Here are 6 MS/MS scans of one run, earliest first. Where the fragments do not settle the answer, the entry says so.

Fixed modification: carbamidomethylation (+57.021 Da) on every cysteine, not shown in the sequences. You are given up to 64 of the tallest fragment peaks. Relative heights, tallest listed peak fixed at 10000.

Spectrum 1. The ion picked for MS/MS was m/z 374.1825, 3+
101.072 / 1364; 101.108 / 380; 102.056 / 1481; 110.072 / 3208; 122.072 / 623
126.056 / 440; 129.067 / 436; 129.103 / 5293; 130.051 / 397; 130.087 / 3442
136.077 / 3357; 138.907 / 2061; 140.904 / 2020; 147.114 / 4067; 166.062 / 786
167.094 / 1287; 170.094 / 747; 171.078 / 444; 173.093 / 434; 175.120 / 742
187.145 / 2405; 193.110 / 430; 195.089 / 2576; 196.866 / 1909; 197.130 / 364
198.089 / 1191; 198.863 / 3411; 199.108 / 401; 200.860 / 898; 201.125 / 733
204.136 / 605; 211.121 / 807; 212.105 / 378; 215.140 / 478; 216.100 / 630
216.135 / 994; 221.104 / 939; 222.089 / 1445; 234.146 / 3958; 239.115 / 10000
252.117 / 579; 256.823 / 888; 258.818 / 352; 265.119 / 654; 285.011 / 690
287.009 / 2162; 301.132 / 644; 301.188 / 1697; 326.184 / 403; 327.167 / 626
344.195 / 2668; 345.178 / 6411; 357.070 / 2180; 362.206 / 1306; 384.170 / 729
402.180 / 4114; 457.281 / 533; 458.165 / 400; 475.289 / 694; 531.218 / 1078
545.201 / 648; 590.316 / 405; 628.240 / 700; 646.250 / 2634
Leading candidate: THYEDLQSK, 0.99
Peak labels:
101.072 / 1364 <Imm-Q>; 101.108 / 380 <Imm-K>; 102.056 / 1481 <Imm-E>; 110.072 / 3208 <Imm-H>; 122.072 / 623 <unknown>
126.056 / 440 <unknown>; 129.067 / 436 <unknown>; 129.103 / 5293 <y1-H2O+>; 130.051 / 397 <unknown>; 130.087 / 3442 <y1-NH3+>
136.077 / 3357 <Imm-Y>; 138.907 / 2061 <unknown>; 140.904 / 2020 <unknown>; 147.114 / 4067 <y1+>; 166.062 / 786 <unknown>
167.094 / 1287 <unknown>; 170.094 / 747 <unknown>; 171.078 / 444 <unknown>; 173.093 / 434 <y3-NH3++>; 175.120 / 742 <unknown>
187.145 / 2405 <unknown>; 193.110 / 430 <unknown>; 195.089 / 2576 <unknown>; 196.866 / 1909 <unknown>; 197.130 / 364 <unknown>
198.089 / 1191 <QS-H2O internal>; 198.863 / 3411 <unknown>; 199.108 / 401 <unknown>; 200.860 / 898 <unknown>; 201.125 / 733 <unknown>
204.136 / 605 <unknown>; 211.121 / 807 <a2+>; 212.105 / 378 <unknown>; 215.140 / 478 <unknown>; 216.100 / 630 <QS internal>
216.135 / 994 <y2-H2O+>; 221.104 / 939 <b2-H2O+>; 222.089 / 1445 <unknown>; 234.146 / 3958 <y2+>; 239.115 / 10000 <b2+>
252.117 / 579 <unknown>; 256.823 / 888 <unknown>; 258.818 / 352 <unknown>; 265.119 / 654 <unknown>; 285.011 / 690 <unknown>
287.009 / 2162 <unknown>; 301.132 / 644 <HY internal>; 301.188 / 1697 <unknown>; 326.184 / 403 <unknown>; 327.167 / 626 <unknown>
344.195 / 2668 <y3-H2O+>; 345.178 / 6411 <y3-NH3+>; 357.070 / 2180 <unknown>; 362.206 / 1306 <y3+>; 384.170 / 729 <b3-H2O+>
402.180 / 4114 <b3+>; 457.281 / 533 <y4-H2O+>; 458.165 / 400 <unknown>; 475.289 / 694 <y4+>; 531.218 / 1078 <b4+>
545.201 / 648 <HYED internal>; 590.316 / 405 <y5+>; 628.240 / 700 <b5-H2O+>; 646.250 / 2634 <b5+>

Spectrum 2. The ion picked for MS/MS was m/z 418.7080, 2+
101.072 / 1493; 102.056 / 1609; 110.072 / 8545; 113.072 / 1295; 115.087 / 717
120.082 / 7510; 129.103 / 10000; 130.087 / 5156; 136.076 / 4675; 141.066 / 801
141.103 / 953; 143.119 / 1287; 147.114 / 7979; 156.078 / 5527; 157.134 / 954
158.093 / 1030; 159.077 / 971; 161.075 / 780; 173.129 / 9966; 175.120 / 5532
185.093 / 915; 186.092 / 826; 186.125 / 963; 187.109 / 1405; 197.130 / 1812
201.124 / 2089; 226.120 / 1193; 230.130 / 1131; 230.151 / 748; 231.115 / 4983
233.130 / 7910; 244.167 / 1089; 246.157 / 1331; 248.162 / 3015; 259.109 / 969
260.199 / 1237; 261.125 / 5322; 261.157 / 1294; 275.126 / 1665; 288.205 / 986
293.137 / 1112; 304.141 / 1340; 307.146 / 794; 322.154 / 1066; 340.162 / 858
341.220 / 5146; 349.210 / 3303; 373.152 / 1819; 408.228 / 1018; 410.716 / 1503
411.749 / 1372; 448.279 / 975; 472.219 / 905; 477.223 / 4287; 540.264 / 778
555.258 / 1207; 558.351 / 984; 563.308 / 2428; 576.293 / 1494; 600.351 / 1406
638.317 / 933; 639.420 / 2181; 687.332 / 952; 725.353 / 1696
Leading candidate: PYVPSHH, 0.25
Peak labels:
101.072 / 1493 <unknown>; 102.056 / 1609 <unknown>; 110.072 / 8545 <Imm-H>; 113.072 / 1295 <unknown>; 115.087 / 717 <unknown>
120.082 / 7510 <unknown>; 129.103 / 10000 <unknown>; 130.087 / 5156 <unknown>; 136.076 / 4675 <Imm-Y>; 141.066 / 801 <unknown>
141.103 / 953 <unknown>; 143.119 / 1287 <unknown>; 147.114 / 7979 <unknown>; 156.078 / 5527 <y1+>; 157.134 / 954 <unknown>
158.093 / 1030 <unknown>; 159.077 / 971 <unknown>; 161.075 / 780 <unknown>; 173.129 / 9966 <unknown>; 175.120 / 5532 <unknown>
185.093 / 915 <unknown>; 186.092 / 826 <unknown>; 186.125 / 963 <unknown>; 187.109 / 1405 <unknown>; 197.130 / 1812 <unknown>
201.124 / 2089 <unknown>; 226.120 / 1193 <unknown>; 230.130 / 1131 <unknown>; 230.151 / 748 <unknown>; 231.115 / 4983 <unknown>
233.130 / 7910 <a2+>; 244.167 / 1089 <unknown>; 246.157 / 1331 <unknown>; 248.162 / 3015 <unknown>; 259.109 / 969 <unknown>
260.199 / 1237 <unknown>; 261.125 / 5322 <b2+>; 261.157 / 1294 <unknown>; 275.126 / 1665 <y2-H2O+>; 288.205 / 986 <unknown>
293.137 / 1112 <y2+>; 304.141 / 1340 <PSH-H2O internal>; 307.146 / 794 <unknown>; 322.154 / 1066 <PSH internal>; 340.162 / 858 <unknown>
341.220 / 5146 <unknown>; 349.210 / 3303 <unknown>; 373.152 / 1819 <unknown>; 408.228 / 1018 <unknown>; 410.716 / 1503 <unknown>
411.749 / 1372 <unknown>; 448.279 / 975 <unknown>; 472.219 / 905 <unknown>; 477.223 / 4287 <y4+>; 540.264 / 778 <unknown>
555.258 / 1207 <unknown>; 558.351 / 984 <unknown>; 563.308 / 2428 <unknown>; 576.293 / 1494 <y5+>; 600.351 / 1406 <unknown>
638.317 / 933 <unknown>; 639.420 / 2181 <unknown>; 687.332 / 952 <unknown>; 725.353 / 1696 <unknown>

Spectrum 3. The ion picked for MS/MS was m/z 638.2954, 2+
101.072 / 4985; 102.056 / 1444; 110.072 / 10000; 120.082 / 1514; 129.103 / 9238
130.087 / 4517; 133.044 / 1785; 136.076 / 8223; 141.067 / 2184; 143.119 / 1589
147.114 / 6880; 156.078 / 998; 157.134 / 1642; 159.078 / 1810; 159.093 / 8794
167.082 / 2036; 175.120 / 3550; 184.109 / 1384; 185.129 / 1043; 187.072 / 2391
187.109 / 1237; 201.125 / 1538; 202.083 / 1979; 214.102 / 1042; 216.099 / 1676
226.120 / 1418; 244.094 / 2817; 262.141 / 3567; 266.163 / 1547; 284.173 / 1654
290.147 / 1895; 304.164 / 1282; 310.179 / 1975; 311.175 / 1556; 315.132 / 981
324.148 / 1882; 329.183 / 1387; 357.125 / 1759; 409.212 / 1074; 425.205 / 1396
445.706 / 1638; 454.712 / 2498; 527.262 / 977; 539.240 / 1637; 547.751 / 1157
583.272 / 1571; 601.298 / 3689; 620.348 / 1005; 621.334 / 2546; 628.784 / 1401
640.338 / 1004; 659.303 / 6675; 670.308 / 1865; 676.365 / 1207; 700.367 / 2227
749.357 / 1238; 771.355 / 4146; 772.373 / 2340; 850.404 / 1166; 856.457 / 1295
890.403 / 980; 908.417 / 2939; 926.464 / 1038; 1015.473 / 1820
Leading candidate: QMNELPEEER via the M+1 peak, 0.80
Peak labels:
101.072 / 4985 <a1+>; 102.056 / 1444 <Imm-E>; 110.072 / 10000 <unknown>; 120.082 / 1514 <unknown>; 129.103 / 9238 <unknown>
130.087 / 4517 <unknown>; 133.044 / 1785 <unknown>; 136.076 / 8223 <unknown>; 141.067 / 2184 <unknown>; 143.119 / 1589 <unknown>
147.114 / 6880 <unknown>; 156.078 / 998 <unknown>; 157.134 / 1642 <unknown>; 159.078 / 1810 <unknown>; 159.093 / 8794 <unknown>
167.082 / 2036 <unknown>; 175.120 / 3550 <y1+>; 184.109 / 1384 <unknown>; 185.129 / 1043 <unknown>; 187.072 / 2391 <unknown>
187.109 / 1237 <unknown>; 201.125 / 1538 <unknown>; 202.083 / 1979 <unknown>; 214.102 / 1042 <unknown>; 216.099 / 1676 <unknown>
226.120 / 1418 <unknown>; 244.094 / 2817 <unknown>; 262.141 / 3567 <unknown>; 266.163 / 1547 <unknown>; 284.173 / 1654 <unknown>
290.147 / 1895 <unknown>; 304.164 / 1282 <y2+>; 310.179 / 1975 <unknown>; 311.175 / 1556 <unknown>; 315.132 / 981 <unknown>
324.148 / 1882 <unknown>; 329.183 / 1387 <unknown>; 357.125 / 1759 <b3-NH3+>; 409.212 / 1074 <unknown>; 425.205 / 1396 <unknown>
445.706 / 1638 <unknown>; 454.712 / 2498 <unknown>; 527.262 / 977 <unknown>; 539.240 / 1637 <unknown>; 547.751 / 1157 <unknown>
583.272 / 1571 <unknown>; 601.298 / 3689 <unknown>; 620.348 / 1005 <unknown>; 621.334 / 2546 <unknown>; 628.784 / 1401 <p-H2O++>
640.338 / 1004 <unknown>; 659.303 / 6675 <y5+>; 670.308 / 1865 <unknown>; 676.365 / 1207 <unknown>; 700.367 / 2227 <unknown>
749.357 / 1238 <unknown>; 771.355 / 4146 <unknown>; 772.373 / 2340 <unknown>; 850.404 / 1166 <unknown>; 856.457 / 1295 <unknown>
890.403 / 980 <unknown>; 908.417 / 2939 <unknown>; 926.464 / 1038 <unknown>; 1015.473 / 1820 <y8+>

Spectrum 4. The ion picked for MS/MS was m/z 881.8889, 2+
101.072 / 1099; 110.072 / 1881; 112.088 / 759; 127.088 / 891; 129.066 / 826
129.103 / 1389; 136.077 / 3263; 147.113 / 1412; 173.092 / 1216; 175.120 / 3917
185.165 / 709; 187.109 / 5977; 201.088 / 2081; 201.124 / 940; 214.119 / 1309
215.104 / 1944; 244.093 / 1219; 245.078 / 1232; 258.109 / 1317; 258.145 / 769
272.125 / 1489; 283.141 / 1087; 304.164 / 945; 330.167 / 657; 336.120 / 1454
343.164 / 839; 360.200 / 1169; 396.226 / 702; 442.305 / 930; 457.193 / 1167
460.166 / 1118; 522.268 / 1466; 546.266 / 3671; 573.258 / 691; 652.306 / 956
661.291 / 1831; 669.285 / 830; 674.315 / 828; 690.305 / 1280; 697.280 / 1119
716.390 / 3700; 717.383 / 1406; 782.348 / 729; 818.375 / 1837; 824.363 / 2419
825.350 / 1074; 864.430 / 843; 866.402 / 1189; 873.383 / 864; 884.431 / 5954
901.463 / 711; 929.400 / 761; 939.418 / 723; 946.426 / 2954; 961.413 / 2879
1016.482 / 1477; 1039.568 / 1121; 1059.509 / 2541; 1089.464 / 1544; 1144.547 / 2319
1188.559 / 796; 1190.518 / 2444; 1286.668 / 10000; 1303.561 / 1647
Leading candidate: AEGSDITQHYDGEANR, 0.99
Peak labels:
101.072 / 1099 <Imm-Q>; 110.072 / 1881 <Imm-H>; 112.088 / 759 <Imm-R-NH3>; 127.088 / 891 <unknown>; 129.066 / 826 <unknown>
129.103 / 1389 <unknown>; 136.077 / 3263 <Imm-Y>; 147.113 / 1412 <unknown>; 173.092 / 1216 <a2+>; 175.120 / 3917 <y1+>
185.165 / 709 <unknown>; 187.109 / 5977 <unknown>; 201.088 / 2081 <b2+>; 201.124 / 940 <unknown>; 214.119 / 1309 <unknown>
215.104 / 1944 <unknown>; 244.093 / 1219 <unknown>; 245.078 / 1232 <unknown>; 258.109 / 1317 <b3+>; 258.145 / 769 <unknown>
272.125 / 1489 <unknown>; 283.141 / 1087 <unknown>; 304.164 / 945 <unknown>; 330.167 / 657 <DIT internal>; 336.120 / 1454 <YDG internal>
343.164 / 839 <unknown>; 360.200 / 1169 <y3+>; 396.226 / 702 <unknown>; 442.305 / 930 <unknown>; 457.193 / 1167 <unknown>
460.166 / 1118 <b5+>; 522.268 / 1466 <unknown>; 546.266 / 3671 <y5+>; 573.258 / 691 <b6+>; 652.306 / 956 <y11++>
661.291 / 1831 <y6+>; 669.285 / 830 <unknown>; 674.315 / 828 <unknown>; 690.305 / 1280 <unknown>; 697.280 / 1119 <unknown>
716.390 / 3700 <unknown>; 717.383 / 1406 <unknown>; 782.348 / 729 <unknown>; 818.375 / 1837 <unknown>; 824.363 / 2419 <y7+>
825.350 / 1074 <unknown>; 864.430 / 843 <unknown>; 866.402 / 1189 <unknown>; 873.383 / 864 <p-NH3++>; 884.431 / 5954 <unknown>
901.463 / 711 <unknown>; 929.400 / 761 <unknown>; 939.418 / 723 <b9+>; 946.426 / 2954 <unknown>; 961.413 / 2879 <y8+>
1016.482 / 1477 <unknown>; 1039.568 / 1121 <unknown>; 1059.509 / 2541 <unknown>; 1089.464 / 1544 <y9+>; 1144.547 / 2319 <unknown>
1188.559 / 796 <unknown>; 1190.518 / 2444 <y10+>; 1286.668 / 10000 <unknown>; 1303.561 / 1647 <unknown>

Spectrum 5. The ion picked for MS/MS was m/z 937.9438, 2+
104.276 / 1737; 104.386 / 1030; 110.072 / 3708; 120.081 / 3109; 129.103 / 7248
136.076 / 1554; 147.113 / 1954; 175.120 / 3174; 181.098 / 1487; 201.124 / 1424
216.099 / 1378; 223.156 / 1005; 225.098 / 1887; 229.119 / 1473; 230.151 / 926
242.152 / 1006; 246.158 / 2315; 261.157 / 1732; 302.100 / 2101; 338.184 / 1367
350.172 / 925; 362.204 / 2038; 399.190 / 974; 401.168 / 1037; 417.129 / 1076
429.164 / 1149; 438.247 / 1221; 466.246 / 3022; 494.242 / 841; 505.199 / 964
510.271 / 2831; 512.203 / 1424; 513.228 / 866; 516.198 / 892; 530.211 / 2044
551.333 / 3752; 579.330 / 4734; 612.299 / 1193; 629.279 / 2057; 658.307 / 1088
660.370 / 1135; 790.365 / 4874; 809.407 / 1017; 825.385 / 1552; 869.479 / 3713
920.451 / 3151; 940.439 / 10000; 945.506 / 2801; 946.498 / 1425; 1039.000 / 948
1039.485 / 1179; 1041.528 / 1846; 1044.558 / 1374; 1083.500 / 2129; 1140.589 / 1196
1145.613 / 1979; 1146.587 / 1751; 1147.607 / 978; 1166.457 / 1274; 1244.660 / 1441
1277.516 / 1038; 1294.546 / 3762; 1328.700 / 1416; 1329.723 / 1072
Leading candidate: LQSHLPEYDPSEDTKN via the M+2 peak, 0.90
Peak labels:
104.276 / 1737 <unknown>; 104.386 / 1030 <unknown>; 110.072 / 3708 <Imm-H>; 120.081 / 3109 <unknown>; 129.103 / 7248 <unknown>
136.076 / 1554 <Imm-Y>; 147.113 / 1954 <unknown>; 175.120 / 3174 <unknown>; 181.098 / 1487 <unknown>; 201.124 / 1424 <unknown>
216.099 / 1378 <unknown>; 223.156 / 1005 <unknown>; 225.098 / 1887 <unknown>; 229.119 / 1473 <unknown>; 230.151 / 926 <unknown>
242.152 / 1006 <b2+>; 246.158 / 2315 <unknown>; 261.157 / 1732 <y2+>; 302.100 / 2101 <unknown>; 338.184 / 1367 <SHL internal>
350.172 / 925 <unknown>; 362.204 / 2038 <y3+>; 399.190 / 974 <unknown>; 401.168 / 1037 <unknown>; 417.129 / 1076 <unknown>
429.164 / 1149 <DPSE internal>; 438.247 / 1221 <a4+>; 466.246 / 3022 <b4+>; 494.242 / 841 <unknown>; 505.199 / 964 <PEYD internal>
510.271 / 2831 <unknown>; 512.203 / 1424 <unknown>; 513.228 / 866 <unknown>; 516.198 / 892 <unknown>; 530.211 / 2044 <PSEDT internal>
551.333 / 3752 <a5+>; 579.330 / 4734 <b5+>; 612.299 / 1193 <unknown>; 629.279 / 2057 <unknown>; 658.307 / 1088 <PSEDTK internal>
660.370 / 1135 <unknown>; 790.365 / 4874 <y7+>; 809.407 / 1017 <unknown>; 825.385 / 1552 <unknown>; 869.479 / 3713 <unknown>
920.451 / 3151 <unknown>; 940.439 / 10000 <unknown>; 945.506 / 2801 <unknown>; 946.498 / 1425 <unknown>; 1039.000 / 948 <unknown>
1039.485 / 1179 <unknown>; 1041.528 / 1846 <unknown>; 1044.558 / 1374 <unknown>; 1083.500 / 2129 <unknown>; 1140.589 / 1196 <unknown>
1145.613 / 1979 <unknown>; 1146.587 / 1751 <unknown>; 1147.607 / 978 <unknown>; 1166.457 / 1274 <unknown>; 1244.660 / 1441 <unknown>
1277.516 / 1038 <y11-NH3+>; 1294.546 / 3762 <y11+>; 1328.700 / 1416 <unknown>; 1329.723 / 1072 <unknown>

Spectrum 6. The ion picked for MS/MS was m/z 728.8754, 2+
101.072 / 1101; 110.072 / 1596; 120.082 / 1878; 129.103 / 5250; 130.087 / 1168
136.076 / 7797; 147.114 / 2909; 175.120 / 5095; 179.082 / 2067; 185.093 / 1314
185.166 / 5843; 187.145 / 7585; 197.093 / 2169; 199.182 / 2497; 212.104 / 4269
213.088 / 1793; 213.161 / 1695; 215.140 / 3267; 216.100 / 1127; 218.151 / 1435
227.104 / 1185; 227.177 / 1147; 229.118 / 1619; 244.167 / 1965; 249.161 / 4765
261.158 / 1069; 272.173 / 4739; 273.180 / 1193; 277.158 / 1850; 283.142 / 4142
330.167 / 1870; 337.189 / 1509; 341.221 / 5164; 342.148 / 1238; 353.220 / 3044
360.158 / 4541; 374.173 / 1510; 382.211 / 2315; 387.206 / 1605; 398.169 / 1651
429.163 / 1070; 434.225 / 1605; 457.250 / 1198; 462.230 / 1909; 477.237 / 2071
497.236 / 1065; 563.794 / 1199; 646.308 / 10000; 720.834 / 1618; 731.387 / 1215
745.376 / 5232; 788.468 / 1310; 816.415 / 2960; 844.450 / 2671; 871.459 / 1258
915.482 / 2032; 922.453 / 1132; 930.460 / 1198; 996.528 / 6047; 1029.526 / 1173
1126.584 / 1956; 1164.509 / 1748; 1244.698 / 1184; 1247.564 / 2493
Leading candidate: TLDPNAVVPDSEAK via the M+1 peak, 0.99
Peak labels:
101.072 / 1101 <unknown>; 110.072 / 1596 <unknown>; 120.082 / 1878 <unknown>; 129.103 / 5250 <y1-H2O+>; 130.087 / 1168 <y1-NH3+>
136.076 / 7797 <unknown>; 147.114 / 2909 <y1+>; 175.120 / 5095 <unknown>; 179.082 / 2067 <unknown>; 185.093 / 1314 <unknown>
185.166 / 5843 <unknown>; 187.145 / 7585 <a2+>; 197.093 / 2169 <unknown>; 199.182 / 2497 <unknown>; 212.104 / 4269 <unknown>
213.088 / 1793 <unknown>; 213.161 / 1695 <unknown>; 215.140 / 3267 <b2+>; 216.100 / 1127 <unknown>; 218.151 / 1435 <y2+>
227.104 / 1185 <unknown>; 227.177 / 1147 <unknown>; 229.118 / 1619 <unknown>; 244.167 / 1965 <unknown>; 249.161 / 4765 <unknown>
261.158 / 1069 <unknown>; 272.173 / 4739 <unknown>; 273.180 / 1193 <unknown>; 277.158 / 1850 <unknown>; 283.142 / 4142 <PNA internal>
330.167 / 1870 <b3+>; 337.189 / 1509 <unknown>; 341.221 / 5164 <unknown>; 342.148 / 1238 <unknown>; 353.220 / 3044 <unknown>
360.158 / 4541 <unknown>; 374.173 / 1510 <unknown>; 382.211 / 2315 <PNAV internal>; 387.206 / 1605 <unknown>; 398.169 / 1651 <DPNA internal>
429.163 / 1070 <PDSE internal>; 434.225 / 1605 <y4+>; 457.250 / 1198 <unknown>; 462.230 / 1909 <unknown>; 477.237 / 2071 <unknown>
497.236 / 1065 <unknown>; 563.794 / 1199 <y11++>; 646.308 / 10000 <y6+>; 720.834 / 1618 <unknown>; 731.387 / 1215 <unknown>
745.376 / 5232 <y7+>; 788.468 / 1310 <unknown>; 816.415 / 2960 <unknown>; 844.450 / 2671 <y8+>; 871.459 / 1258 <unknown>
915.482 / 2032 <y9+>; 922.453 / 1132 <unknown>; 930.460 / 1198 <unknown>; 996.528 / 6047 <unknown>; 1029.526 / 1173 <y10+>
1126.584 / 1956 <y11+>; 1164.509 / 1748 <unknown>; 1244.698 / 1184 <unknown>; 1247.564 / 2493 <unknown>

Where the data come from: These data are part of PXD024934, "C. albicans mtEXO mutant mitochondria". The sample analysed here came from Candida albicans. The enzyme used for digestion was trypsin. Mass spectrometer LTQ Orbitrap Elite, fragmentation HCD.